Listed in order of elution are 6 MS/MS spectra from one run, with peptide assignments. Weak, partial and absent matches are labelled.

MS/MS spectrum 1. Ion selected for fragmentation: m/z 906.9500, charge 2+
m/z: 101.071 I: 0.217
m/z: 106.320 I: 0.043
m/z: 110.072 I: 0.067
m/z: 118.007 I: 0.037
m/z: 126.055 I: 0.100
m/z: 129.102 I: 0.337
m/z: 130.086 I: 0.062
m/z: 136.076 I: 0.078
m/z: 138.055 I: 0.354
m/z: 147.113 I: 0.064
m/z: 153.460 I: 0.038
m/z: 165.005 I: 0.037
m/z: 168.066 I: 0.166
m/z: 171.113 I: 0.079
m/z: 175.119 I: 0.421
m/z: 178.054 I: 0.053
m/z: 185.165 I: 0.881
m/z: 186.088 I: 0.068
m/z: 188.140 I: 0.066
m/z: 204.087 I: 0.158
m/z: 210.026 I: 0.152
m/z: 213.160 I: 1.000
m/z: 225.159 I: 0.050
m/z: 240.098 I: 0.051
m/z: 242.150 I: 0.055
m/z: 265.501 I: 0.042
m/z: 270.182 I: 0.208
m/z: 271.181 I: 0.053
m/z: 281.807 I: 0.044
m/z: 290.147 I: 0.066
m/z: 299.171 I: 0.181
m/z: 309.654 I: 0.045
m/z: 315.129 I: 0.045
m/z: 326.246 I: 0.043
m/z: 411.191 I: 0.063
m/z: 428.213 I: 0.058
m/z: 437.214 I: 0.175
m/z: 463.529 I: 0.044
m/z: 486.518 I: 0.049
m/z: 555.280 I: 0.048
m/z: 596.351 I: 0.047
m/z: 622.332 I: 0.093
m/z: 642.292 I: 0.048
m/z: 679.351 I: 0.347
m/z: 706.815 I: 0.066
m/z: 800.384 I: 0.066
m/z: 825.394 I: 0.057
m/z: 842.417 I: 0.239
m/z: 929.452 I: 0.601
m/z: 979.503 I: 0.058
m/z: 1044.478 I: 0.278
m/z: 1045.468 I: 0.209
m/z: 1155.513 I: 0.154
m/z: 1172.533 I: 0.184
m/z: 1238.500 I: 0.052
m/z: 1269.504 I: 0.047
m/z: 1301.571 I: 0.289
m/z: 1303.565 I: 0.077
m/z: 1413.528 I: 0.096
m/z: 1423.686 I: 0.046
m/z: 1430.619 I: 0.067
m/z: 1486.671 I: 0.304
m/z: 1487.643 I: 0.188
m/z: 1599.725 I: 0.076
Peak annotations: 175.12 y1, 290.15 y2, 437.21 y3, 622.33 y5, 679.35 y6, 842.42 y7, 929.45 y8, 1044.48 y9, 1172.53 y10, 1301.57 y11, 1486.67 y13, 1599.73 y14, 800.38 y14++, 213.16 b2, 326.25 b3, 825.39 y7-NH3, 1155.51 y10-NH3, 642.29 y11-H2O++, 706.82 y12-NH3++, 185.17 a2, 171.11 int. LG, 186.09 int. GQ, 270.18 int. VLG, 299.17 int. LGQ, 315.13 int. GQE, 428.21 int. LGQE, 101.07 Q immonium, 136.08 Y immonium
Peptide: IVLGQEQDSYGGKFDR picked at isotope +1
Assignment confidence: 0.90
Molecular formula: C79H122N22O27
Order taken from the database: I1-V2, G4-Q5, G12-K13

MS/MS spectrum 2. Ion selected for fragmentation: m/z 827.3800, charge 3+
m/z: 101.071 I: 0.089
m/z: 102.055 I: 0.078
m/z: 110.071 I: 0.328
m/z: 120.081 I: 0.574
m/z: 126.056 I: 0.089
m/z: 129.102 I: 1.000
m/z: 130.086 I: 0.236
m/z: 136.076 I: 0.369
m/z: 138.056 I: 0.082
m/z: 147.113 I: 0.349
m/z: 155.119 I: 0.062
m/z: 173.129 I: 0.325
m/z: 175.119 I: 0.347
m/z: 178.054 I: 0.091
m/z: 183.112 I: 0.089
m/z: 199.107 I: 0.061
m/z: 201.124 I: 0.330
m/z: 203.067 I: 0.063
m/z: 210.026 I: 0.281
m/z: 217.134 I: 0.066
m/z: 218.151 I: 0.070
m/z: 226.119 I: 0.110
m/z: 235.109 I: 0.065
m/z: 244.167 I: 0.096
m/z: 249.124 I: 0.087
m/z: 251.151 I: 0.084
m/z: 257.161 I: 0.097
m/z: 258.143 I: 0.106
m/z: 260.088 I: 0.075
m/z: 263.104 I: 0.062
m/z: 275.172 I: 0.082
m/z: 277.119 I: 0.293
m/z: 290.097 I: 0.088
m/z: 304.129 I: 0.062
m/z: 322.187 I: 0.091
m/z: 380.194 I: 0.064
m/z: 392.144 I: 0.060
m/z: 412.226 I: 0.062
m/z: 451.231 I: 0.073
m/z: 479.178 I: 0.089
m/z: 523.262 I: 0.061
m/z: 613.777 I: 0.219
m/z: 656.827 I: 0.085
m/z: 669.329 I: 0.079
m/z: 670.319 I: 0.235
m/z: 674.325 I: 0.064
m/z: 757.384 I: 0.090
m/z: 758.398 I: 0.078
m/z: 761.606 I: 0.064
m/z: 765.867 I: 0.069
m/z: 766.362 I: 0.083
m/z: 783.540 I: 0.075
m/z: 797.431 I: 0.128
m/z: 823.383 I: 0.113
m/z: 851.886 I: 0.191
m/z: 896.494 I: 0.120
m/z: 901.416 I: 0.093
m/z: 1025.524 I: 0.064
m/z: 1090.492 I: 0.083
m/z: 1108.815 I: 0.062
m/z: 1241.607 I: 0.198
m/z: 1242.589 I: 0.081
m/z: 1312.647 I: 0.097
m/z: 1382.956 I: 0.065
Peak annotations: 147.11 y1, 275.17 y2, 412.23 y3, 669.33 y5, 797.43 y6, 896.49 y7, 1025.52 y8, 1241.61 y10, 1312.65 y11, 656.83 y11++, 765.87 y13++, 823.38 y14++, 851.89 y15++, 901.42 y16++, 201.12 b2, 129.10 y1-H2O, 130.09 y1-NH3, 257.16 y2-H2O, 258.14 y2-NH3, 523.26 y4-H2O, 183.11 b2-H2O, 173.13 a2, 203.07 int. SD, 235.11 int. DF-CO, 249.12 int. FE-CO, 260.09 int. GDS, 263.10 int. DF, 277.12 int. FE, 290.10 int. SSD, 392.14 int. DFE, 479.18 int. SDFE, 101.07 Q immonium, 102.06 E immonium, 110.07 H immonium, 120.08 F immonium, 766.36 y13++ M+1
Peptide: ISSDFEVGDSMASEEVKQEHQK
Assignment confidence: 0.99
Molecular formula: C103H162N28O41S
Order taken from the database: I1-S2, S3-E6, S10-M11, S13-E14, Q18-E19

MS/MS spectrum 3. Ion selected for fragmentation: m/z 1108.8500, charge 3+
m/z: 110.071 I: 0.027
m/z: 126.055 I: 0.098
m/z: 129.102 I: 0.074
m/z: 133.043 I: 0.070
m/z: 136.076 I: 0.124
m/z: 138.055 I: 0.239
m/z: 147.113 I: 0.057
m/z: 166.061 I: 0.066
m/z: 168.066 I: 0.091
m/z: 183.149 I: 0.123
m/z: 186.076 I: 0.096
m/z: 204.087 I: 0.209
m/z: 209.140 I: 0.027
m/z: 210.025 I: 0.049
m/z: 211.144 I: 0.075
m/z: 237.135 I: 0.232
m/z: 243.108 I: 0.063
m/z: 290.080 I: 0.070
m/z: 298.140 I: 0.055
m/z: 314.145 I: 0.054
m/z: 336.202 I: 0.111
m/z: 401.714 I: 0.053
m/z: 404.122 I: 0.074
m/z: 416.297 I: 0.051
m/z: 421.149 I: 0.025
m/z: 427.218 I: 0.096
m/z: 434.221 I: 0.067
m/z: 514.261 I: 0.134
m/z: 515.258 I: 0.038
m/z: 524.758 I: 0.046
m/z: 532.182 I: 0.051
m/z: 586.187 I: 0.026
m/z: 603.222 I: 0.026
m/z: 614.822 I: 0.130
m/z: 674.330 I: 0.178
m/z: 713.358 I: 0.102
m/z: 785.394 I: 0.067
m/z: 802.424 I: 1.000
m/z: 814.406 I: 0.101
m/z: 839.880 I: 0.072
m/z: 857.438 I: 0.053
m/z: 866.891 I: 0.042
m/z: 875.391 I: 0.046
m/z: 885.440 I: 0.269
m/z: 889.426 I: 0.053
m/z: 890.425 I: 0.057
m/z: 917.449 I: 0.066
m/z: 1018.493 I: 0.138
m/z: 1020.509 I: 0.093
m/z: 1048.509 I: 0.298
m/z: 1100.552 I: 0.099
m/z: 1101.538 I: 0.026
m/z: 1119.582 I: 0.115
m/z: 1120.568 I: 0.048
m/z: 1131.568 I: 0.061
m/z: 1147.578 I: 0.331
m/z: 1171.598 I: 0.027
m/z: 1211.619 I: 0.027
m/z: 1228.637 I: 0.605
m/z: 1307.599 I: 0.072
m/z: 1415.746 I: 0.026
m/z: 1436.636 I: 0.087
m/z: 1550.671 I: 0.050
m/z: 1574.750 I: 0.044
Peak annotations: 147.11 y1, 416.30 y3, 802.42 y6, 401.71 y6++, 917.45 y7, 1018.49 y8, 1131.57 y9, 1228.64 y10, 614.82 y10++, 1574.75 y13, 514.26 b4, 713.36 b6, 814.41 b7, 885.44 b8, 1048.51 b9, 524.76 b9++, 1147.58 b10, 1307.60 b11, 1436.64 b12, 1550.67 b13, 839.88 b14++, 875.39 b15++, 129.10 y1-H2O, 785.39 y6-NH3, 1211.62 y10-NH3, 434.22 b8-H2O++, 866.89 b15-NH3++, 1020.51 a9, 1119.58 a10, 183.15 int. PI-CO, 211.14 int. PI, 243.11 int. NQ, 290.08 int. C[Carbamidomethyl]E, 314.15 int. NQA, 404.12 int. C[Carbamidomethyl]EN, 427.22 int. PITD, 532.18 int. C[Carbamidomethyl]ENQ, 133.04 C(cam) immonium, 136.08 Y immonium
Peptide: RLEDQATAYVC[Carbamidomethyl]ENQAC[Carbamidomethyl]SVPITDPC[Carbamidomethyl]ELRK picked at isotope +1
Assignment confidence: 0.85
Molecular formula: C137H223N41O49S3
Order taken from the database: R1-D4, Q5-A6, C16-V18, P23-E25, L26-R27

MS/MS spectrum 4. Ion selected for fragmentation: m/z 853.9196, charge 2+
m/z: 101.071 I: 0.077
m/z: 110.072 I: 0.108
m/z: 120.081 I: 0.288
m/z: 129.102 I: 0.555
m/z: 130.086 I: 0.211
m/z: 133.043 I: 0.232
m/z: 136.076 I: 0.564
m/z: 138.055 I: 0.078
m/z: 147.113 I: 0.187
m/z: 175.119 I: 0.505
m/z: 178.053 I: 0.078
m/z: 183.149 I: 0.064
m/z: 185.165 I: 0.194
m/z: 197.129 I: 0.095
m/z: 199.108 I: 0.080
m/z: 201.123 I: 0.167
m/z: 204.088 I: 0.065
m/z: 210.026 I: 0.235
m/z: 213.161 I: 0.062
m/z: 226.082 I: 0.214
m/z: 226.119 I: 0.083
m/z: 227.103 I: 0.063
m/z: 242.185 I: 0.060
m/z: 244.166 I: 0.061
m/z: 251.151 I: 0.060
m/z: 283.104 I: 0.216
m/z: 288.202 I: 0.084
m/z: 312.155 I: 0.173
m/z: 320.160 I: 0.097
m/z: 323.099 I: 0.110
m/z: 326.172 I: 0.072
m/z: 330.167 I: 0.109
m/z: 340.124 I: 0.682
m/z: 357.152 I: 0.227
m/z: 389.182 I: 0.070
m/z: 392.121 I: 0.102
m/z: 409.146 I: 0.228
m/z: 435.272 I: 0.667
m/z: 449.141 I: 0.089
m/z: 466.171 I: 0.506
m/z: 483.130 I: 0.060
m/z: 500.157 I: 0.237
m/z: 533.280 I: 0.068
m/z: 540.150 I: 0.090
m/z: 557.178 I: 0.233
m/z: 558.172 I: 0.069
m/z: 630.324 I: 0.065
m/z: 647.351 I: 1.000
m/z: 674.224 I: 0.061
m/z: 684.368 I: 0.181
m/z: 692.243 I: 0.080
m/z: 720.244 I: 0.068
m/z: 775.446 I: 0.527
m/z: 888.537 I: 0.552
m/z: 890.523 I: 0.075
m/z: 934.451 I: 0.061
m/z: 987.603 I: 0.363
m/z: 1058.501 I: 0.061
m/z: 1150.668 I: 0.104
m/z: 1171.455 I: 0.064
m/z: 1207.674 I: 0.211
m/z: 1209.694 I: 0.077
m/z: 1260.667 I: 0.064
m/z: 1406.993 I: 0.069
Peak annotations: 175.12 y1, 288.20 y2, 435.27 y3, 647.35 y5, 775.45 y6, 888.54 y7, 987.60 y8, 1150.67 y9, 1207.67 y10, 684.37 y11++, 226.08 b2, 283.10 b3, 340.12 b4, 500.16 b5, 557.18 b6, 720.24 b7, 533.28 y4-NH3, 630.32 y5-NH3, 323.10 b4-NH3, 483.13 b5-NH3, 540.15 b6-NH3, 692.24 a7, 185.17 int. VL-CO, 213.16 int. VL, 242.19 int. LK, 320.16 int. GYV, 101.07 Q immonium, 120.08 F immonium, 133.04 C(cam) immonium, 136.08 Y immonium
Peptide: [Gln->pyro-Glu]-QNGGC[Carbamidomethyl]GYVLKPDFLR
Assignment confidence: 0.99
Molecular formula: C76H115N21O22S
Order taken from the database: Q1-N2, P11-D12

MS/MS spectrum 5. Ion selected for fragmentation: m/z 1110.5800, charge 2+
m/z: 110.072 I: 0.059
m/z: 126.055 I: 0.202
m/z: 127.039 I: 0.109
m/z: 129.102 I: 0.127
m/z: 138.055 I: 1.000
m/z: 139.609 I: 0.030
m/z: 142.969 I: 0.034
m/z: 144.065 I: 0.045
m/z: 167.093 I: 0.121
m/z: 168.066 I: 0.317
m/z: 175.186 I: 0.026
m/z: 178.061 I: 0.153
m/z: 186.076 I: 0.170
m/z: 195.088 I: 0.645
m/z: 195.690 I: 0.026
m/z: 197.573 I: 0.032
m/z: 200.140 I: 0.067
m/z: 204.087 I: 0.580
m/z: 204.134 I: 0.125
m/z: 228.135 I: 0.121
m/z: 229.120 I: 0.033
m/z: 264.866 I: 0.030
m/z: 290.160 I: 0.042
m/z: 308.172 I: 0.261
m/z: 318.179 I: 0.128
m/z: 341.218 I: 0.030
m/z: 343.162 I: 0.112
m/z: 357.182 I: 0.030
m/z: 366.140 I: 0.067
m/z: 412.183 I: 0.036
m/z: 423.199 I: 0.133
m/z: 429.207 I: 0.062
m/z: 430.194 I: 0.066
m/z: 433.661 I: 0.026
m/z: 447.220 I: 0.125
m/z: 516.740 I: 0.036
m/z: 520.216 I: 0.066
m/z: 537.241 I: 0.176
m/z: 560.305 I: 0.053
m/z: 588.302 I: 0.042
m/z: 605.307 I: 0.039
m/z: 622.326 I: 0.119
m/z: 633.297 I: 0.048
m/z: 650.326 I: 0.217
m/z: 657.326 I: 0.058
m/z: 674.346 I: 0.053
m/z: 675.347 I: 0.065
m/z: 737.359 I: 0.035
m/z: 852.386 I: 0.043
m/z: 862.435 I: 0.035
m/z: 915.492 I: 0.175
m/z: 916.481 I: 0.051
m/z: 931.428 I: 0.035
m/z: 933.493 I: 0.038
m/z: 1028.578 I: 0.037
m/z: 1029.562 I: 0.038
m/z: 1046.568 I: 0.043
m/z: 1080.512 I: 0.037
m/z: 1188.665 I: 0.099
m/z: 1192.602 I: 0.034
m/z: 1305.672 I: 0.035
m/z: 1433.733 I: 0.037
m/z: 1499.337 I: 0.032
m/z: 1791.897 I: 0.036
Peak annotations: 204.13 y2, 318.18 y3, 447.22 y4, 560.31 y5, 674.35 y6, 915.49 y9, 1028.58 y10, 195.09 b2, 308.17 b3, 423.20 b4, 537.24 b5, 650.33 b6, 737.36 b7, 852.39 b8, 1192.60 b11, 1305.67 b12, 1433.73 b14, 129.10 y1-H2O, 429.21 y4-H2O, 430.19 y4-NH3, 657.33 y6-NH3, 290.16 b3-H2O, 520.22 b5-NH3, 633.30 b6-NH3, 167.09 a2, 200.14 int. NI-CO, 228.14 int. NI, 229.12 int. LD, 341.22 int. NLL, 343.16 int. LDN, 110.07 H immonium
Peptide: GHLDNISN[Deamidated]NLLIGAINIENGK
Assignment confidence: 0.95
Molecular formula: C95H158N28O33
Order taken from the database: G1-H2, N9-L11, G13-A14, G20-K21

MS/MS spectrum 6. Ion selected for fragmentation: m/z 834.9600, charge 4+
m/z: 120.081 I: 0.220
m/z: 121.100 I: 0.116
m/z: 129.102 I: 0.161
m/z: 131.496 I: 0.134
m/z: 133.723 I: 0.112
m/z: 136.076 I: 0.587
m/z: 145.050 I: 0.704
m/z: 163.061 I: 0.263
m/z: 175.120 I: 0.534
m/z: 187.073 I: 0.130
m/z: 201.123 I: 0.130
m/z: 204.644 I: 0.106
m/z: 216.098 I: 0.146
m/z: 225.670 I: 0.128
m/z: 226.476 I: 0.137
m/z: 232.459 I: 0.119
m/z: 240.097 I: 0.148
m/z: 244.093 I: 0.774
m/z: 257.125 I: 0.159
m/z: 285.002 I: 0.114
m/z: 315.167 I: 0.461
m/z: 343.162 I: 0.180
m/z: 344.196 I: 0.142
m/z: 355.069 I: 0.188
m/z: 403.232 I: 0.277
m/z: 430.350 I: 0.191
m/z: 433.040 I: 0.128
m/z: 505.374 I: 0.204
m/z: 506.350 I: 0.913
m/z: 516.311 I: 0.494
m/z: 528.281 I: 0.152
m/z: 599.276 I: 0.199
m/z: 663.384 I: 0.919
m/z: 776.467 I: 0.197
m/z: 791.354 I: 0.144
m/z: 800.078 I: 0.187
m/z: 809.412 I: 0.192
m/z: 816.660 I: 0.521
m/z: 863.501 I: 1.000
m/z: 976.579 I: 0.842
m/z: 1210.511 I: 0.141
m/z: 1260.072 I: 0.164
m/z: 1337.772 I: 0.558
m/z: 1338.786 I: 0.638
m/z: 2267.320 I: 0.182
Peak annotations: 175.12 y1, 403.23 y3, 516.31 y4, 663.38 y5, 776.47 y6, 863.50 y7, 976.58 y8, 1337.77 y11, 187.07 b2, 244.09 b3, 343.16 b4, 599.28 b6, 809.41 b8, 216.10 a3, 315.17 a4, 201.12 int. IS, 257.13 int. QQ, 120.08 F immonium, 136.08 Y immonium, 1338.79 y11 M+1
Peptide: DAGVQQPIYATISAGVVN[Deamidated]TIFTLLSLFLVER
Assignment confidence: 0.50
Close rivals: DAGVQQPIYATISAGVVNTIFTLLSLFLVER picked at isotope +1, 0.40

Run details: Organism of origin: Homo sapiens. Sample details: material: ejaculated spermatozoa. Peptides were produced with trypsin as the protease. The fragments were produced by HCD.